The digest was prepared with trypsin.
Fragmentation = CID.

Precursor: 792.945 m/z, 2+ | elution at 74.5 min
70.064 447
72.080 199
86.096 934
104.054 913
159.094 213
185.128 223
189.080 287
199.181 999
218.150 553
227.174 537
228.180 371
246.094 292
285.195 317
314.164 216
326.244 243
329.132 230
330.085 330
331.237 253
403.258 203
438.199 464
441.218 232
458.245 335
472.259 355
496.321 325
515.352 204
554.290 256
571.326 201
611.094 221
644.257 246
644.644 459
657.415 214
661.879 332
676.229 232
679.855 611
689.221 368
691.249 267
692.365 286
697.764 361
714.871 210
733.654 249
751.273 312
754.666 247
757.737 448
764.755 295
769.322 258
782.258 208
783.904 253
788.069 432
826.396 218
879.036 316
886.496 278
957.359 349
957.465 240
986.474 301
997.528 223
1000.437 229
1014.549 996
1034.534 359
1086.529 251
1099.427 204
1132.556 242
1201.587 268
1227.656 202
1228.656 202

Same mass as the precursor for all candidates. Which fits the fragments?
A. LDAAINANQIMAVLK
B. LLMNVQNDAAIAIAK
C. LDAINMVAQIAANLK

Answer: B, LLMNVQNDAAIAIAK. Number of matched b and y ions: 0 for A, 10 for B and 0 for C.

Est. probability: 99%
Assignments: 199.181: a(2); 1014.549: y(10); 86.096: immonium L/I; 104.054: immonium M; 679.855: y(13)(2+); 218.150: y(2); 227.174: b(2); 472.259: b(4); 886.496: y(9); 554.290: b(5)-NH3; 331.237: y(3); 997.528: y(10)-NH3; 515.352: y(5); 1228.656: y(12) isotope; 1227.656: y(12); 571.326: b(5); 72.080: immonium V